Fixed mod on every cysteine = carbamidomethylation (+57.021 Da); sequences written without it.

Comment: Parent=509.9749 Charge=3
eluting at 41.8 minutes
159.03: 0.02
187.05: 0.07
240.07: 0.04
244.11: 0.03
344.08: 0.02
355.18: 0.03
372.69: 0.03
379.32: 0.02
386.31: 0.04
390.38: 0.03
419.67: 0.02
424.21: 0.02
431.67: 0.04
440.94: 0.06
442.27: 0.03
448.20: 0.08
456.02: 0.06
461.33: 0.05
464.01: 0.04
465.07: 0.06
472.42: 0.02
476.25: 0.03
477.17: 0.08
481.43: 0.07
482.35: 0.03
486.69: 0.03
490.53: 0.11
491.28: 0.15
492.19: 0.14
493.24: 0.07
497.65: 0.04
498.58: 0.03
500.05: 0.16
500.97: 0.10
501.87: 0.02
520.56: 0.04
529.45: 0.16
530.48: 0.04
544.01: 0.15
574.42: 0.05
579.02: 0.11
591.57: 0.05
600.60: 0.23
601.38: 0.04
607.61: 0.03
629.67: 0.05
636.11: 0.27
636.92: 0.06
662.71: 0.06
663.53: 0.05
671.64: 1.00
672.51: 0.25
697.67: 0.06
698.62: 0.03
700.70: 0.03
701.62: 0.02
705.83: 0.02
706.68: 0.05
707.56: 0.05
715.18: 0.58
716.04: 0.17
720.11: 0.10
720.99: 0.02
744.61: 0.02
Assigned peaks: 461.33 y_4, 574.42 y_5, 744.61 y_7, 544.01 y_10^2+, 600.60 y_11^2+, 636.11 y_12^2+, 671.64 y_13^2+, 715.18 y_14^2+, 187.05 b_2, 442.27 b_5
Assignment: VSAALDKVGLLDKAK
How sure: 0.99
Modifications: none
Share of listed intensity explained: 43%
Cleavages seen: 8 of 14
Observed mass: 1526.903 Da
Stretches of unproven order: D6-V8, G9-L10, D12-K15

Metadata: Proteins were proteolysed with trypsin. MS instrument: LTQ Orbitrap Elite | fragmentation: CID. Fragments were measured at unit resolution, so match them within 0.5 m/z.